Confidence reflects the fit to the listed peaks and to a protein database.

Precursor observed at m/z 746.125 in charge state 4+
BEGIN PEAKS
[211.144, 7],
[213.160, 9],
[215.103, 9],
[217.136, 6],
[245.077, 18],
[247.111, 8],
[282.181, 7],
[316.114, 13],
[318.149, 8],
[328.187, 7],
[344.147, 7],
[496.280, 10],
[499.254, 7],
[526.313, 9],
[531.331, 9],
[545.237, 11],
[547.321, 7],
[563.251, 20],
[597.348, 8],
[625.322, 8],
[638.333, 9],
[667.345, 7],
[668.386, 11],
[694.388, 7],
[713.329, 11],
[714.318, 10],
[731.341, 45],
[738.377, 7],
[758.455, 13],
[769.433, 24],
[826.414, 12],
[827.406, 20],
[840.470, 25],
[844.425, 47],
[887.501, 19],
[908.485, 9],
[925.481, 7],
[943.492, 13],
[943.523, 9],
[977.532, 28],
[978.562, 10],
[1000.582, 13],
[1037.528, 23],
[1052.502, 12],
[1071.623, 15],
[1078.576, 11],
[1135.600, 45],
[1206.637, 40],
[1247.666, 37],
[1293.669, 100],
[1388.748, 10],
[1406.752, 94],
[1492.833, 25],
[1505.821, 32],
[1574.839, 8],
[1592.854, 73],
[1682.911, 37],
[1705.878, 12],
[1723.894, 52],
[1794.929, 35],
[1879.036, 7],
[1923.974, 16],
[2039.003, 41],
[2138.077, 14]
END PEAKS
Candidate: VM[Oxidation]TNTPALVDEAMSVISAGTHATAAHLTR (confident)
PTMs: oxidation on M2; Formula: C125H209N37O43S2; Explained intensity: 79%; From protein: Pyrroline-5-carboxylate reductase (proC1, A0ABY3Z0K5)
Assignments:
  526.313 y(4)
  597.348 y(5)
  668.386 y(6)
  769.433 y(7)
  840.470 y(8)
  977.532 y(9)
  1078.576 y(10)
  1135.600 y(11)
  1206.637 y(12)
  1293.669 y(13)
  1406.752 y(14)
  1505.821 y(15)
  1592.854 y(16)
  1723.894 y(17)
  1794.929 y(18)
  1923.974 y(19)
  2039.003 y(20)
  2138.077 y(21)
  247.111 b(2)
  563.251 b(5)
  731.341 b(7)
  844.425 b(8)
  943.492 b(9)
  638.333 y(13)-H2O 2+
  1388.748 y(14)-H2O
  1574.839 y(16)-H2O
  1705.878 y(17)-H2O
  499.254 b(5)-CH4SO
  545.237 b(5)-H2O
  667.345 b(7)-CH4SO
  713.329 b(7)-H2O
  714.318 b(7)-NH3
  826.414 b(8)-H2O
  827.406 b(8)-NH3
  925.481 b(9)-H2O
  213.160 LV internal
  215.103 VD internal
  245.077 DE internal
  282.181 PAL internal
  316.114 DEA internal
  318.149 MSV internal
  328.187 LVD internal
  344.147 VDE internal
  496.280 PALVD internal
  625.322 PALVDE internal

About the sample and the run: The biological material was derived from Streptomyces rimosus subsp. rimosus. Multi-omics comparison of wild-type Streptomyces rimosus with a classical-mutagenesis oxytetracycline hyperproducer, and a derivative in which the oxytetracycline cluster was deleted, grown in mannitol minimal medium. Label-free proteomes were taken during the oxytetracycline production phase (24 h) in biological triplicates. The runs here are MaxQuant peak-list partitions that each contain spectra from all samples. Experimental condition: material: cells. The protein sample was treated with trypsin for digestion. Spectra from Q Exactive HF. Peaks come from MaxQuant's processed lists, in which most multiply charged fragments are given as 1+.